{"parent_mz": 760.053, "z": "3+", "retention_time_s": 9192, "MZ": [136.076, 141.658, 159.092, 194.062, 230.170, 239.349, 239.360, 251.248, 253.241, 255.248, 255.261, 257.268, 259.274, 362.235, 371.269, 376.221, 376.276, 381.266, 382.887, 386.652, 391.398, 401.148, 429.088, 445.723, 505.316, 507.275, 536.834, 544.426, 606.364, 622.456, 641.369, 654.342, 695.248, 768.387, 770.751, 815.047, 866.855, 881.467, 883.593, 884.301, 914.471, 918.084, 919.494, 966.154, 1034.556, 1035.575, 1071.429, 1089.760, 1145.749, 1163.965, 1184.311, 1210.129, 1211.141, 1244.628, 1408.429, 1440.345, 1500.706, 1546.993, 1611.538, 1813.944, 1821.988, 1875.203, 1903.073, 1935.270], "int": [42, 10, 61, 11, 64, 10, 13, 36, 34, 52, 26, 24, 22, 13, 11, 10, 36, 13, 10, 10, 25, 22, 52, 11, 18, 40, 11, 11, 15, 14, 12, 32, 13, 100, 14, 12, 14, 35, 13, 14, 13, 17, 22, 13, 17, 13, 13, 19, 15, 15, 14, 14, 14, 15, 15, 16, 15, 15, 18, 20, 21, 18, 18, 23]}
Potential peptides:
#1 (tmt)-YNFNIWYEPTDTEK(tmt) (near certain)
Modifications: a TMT 6/10/11-plex tag on the N-terminus and a TMT 6/10/11-plex tag on K14 | Monoisotopic mass: 2277.1359 Da | Share of listed intensity explained: 34% | Cleavages seen: 8 of 13 | Order not shown by the fragments: Y1-N2, W6-E8, P9-D11
Peak annotations:
136.076,imm(Y)
159.092,imm(W)
230.170,cleaved tag
376.276,y1
505.316,y2
507.275,b2
606.364,y3
654.342,b3
768.387,b4
881.467,b5
919.494,y6

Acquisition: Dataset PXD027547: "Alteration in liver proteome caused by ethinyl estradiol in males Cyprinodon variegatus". Sample species: Cyprinodon variegatus. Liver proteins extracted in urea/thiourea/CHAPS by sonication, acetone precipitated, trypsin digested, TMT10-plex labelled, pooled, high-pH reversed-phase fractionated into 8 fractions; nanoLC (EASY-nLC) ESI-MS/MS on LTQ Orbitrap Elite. Sample conditions: run type: fraction series; material: liver; sex: male; TMT mix: 5 ethinyl estradiol 100 ng/L pools and 5 solvent control (DMSO) pools; time: 7 days exposure. enzyme=trypsin. Which instrument? LTQ Orbitrap Elite.